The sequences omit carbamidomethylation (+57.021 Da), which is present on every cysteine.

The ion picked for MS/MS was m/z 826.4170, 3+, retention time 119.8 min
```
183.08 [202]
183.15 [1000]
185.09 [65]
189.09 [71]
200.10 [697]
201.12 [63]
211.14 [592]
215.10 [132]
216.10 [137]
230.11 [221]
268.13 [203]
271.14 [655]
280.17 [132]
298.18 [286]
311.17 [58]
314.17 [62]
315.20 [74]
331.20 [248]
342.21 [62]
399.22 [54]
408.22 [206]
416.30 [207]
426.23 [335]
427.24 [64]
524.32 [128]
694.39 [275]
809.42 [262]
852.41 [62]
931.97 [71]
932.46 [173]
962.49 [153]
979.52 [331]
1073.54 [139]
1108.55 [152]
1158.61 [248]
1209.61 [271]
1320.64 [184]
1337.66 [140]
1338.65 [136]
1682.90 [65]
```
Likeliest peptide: STPLSQPSANGVQTEGLDYDRLK picked at isotope +1
Posterior probability: 80%
Alternatives: STPLSQPSAN(deam)GVQTEGLDYDRLK, probability 10%
Source protein: Protein enabled homolog (ENAH, Q8N8S7)
Species: Homo sapiens
Fragment assignments under the best match:
189.09 → b2
268.13 → b3-H2O
271.14 → internal-NGV
280.17 → internal-PLS-H2O
298.18 → internal-PLS
399.22 → b4
416.30 → y3
426.23 → internal-PLSQ
694.39 → y5
809.42 → y6
852.41 → b9-NH3
931.97 → y17++
962.49 → y8-NH3
979.52 → y8
1209.61 → y10
1320.64 → y11-NH3
1337.66 → y11

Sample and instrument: Source species: Homo sapiens. Experimental condition: material: cell line; strain: CAOV3. The peptides come from proteins digested with trypsin. These are HCD spectra.